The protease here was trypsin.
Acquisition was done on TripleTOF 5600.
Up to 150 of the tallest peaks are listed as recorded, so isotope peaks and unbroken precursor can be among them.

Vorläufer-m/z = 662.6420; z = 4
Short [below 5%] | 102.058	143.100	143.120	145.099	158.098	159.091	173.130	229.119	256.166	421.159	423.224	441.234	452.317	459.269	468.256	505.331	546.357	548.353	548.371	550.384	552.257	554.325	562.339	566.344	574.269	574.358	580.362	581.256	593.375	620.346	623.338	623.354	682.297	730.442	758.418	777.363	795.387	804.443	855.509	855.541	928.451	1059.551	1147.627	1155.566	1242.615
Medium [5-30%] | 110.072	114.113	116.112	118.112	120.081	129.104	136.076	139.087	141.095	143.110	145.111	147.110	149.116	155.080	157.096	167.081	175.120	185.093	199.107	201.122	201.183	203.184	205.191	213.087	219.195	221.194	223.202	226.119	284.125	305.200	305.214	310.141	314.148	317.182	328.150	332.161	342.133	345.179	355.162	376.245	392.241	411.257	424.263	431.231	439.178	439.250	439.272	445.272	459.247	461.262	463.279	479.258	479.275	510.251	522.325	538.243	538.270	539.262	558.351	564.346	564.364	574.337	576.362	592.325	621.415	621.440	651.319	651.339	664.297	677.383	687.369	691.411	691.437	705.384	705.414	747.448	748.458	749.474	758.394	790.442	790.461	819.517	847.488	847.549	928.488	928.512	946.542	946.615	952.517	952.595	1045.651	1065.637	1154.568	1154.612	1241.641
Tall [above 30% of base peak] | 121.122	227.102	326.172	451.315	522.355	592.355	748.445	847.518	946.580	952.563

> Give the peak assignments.
y1 = 451.32 | y2 = 522.36 | y3 = 621.42 | y5 = 855.51 | y6 = 952.56 | y7 = 1065.64 | b1 = 392.24 | b2 = 479.28 | b3 = 592.36 | b5 = 748.45 | b6 = 847.52 | b7 = 946.58 | b8 = 1045.65 | y2-NH3 = 505.33 | y8-NH3++ = 574.36 | b2-H2O = 461.26 | b3-H2O = 574.34 | b5-H2O = 730.44 | a3 = 564.36 | a6 = 819.52 | VGV internal = 256.17 | PSF-H2O internal = 314.15 | PSF internal = 332.16 | PDPE internal = 439.18 | PEVL internal = 439.25 | PDPEV internal = 538.24 | PEVLPS internal = 623.34 | reporter ion = 114.11 | reporter ion = 116.11 | reporter ion = 118.11 | reporter ion = 121.12 | y1 13C = 452.32

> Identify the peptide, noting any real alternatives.
(itraq8)-SSLVGVVVPDPEVLPSFVAK(itraq8) 99%

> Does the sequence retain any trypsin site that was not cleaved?
It has none.